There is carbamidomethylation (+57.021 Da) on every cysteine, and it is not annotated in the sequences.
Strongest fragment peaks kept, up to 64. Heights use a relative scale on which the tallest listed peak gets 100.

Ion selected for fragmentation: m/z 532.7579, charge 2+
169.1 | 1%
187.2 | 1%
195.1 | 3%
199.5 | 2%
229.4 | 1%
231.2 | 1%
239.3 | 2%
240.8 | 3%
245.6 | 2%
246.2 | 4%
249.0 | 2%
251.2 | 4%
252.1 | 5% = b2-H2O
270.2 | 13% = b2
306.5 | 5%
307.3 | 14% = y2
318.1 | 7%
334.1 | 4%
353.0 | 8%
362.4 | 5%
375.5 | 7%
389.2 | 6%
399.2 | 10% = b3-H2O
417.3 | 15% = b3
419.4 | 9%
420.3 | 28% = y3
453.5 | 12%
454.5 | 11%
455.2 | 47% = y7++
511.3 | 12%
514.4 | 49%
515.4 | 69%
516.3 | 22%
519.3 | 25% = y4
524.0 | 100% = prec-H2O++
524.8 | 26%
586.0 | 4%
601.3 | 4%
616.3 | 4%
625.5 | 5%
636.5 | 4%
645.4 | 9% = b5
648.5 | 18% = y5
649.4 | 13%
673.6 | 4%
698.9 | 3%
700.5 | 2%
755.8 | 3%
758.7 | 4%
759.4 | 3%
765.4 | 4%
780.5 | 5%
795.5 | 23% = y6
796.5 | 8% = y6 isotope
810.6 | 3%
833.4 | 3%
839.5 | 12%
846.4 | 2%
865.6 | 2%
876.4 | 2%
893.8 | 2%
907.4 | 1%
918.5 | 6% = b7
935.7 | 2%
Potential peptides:
1. [+26.0157]-ENFEVLCK	0.80
Measured neutral mass: 1063.501 Da

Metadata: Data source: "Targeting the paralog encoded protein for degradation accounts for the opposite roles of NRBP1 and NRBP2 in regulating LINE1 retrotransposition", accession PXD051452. Sample organism: Homo sapiens. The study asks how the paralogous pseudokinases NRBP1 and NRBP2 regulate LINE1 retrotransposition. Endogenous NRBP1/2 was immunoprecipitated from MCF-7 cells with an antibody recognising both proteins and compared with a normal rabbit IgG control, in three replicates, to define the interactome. The protease used was trypsin. Fragments were measured at unit resolution, so match them within 0.5 m/z.